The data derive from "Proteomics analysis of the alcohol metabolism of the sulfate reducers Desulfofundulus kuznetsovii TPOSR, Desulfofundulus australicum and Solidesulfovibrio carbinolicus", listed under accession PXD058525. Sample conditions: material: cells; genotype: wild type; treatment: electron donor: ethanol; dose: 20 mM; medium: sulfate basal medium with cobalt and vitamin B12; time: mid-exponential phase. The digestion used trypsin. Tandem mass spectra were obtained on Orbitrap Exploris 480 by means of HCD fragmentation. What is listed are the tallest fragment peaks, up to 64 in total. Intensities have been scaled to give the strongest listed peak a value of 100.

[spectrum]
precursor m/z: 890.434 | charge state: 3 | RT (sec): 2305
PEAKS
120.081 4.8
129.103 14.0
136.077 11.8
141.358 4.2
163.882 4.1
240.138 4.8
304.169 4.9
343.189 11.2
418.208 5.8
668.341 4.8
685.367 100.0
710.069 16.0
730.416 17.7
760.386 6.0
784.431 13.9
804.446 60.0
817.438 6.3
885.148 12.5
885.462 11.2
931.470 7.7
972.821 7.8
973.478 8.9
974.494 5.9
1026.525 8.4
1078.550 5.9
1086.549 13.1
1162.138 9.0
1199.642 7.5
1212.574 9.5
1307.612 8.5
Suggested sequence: EKLDDAVAMIIYDNM[Oxidation]M[Oxidation]VPGINER 90%
Mods: oxidation on M15 and oxidation on M16
Intensity explained: 48%
Bond coverage: 8 of 22
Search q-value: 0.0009
Neutral mass: 2668.280 Da
Order not shown by the fragments: E1-M9, Y12-M15, P18-I20, E22-R23
Interpreted peaks: y2 at 304.169 | y3 at 418.208 | y6 at 685.367 | y6(2+) at 343.189 | y7 at 784.431 | y8 at 931.470 | b9 at 973.478 | b10 at 1086.549 | b11 at 1199.642 | y6-NH3 at 668.341 | b2-H2O at 240.138 | immonium Y at 136.077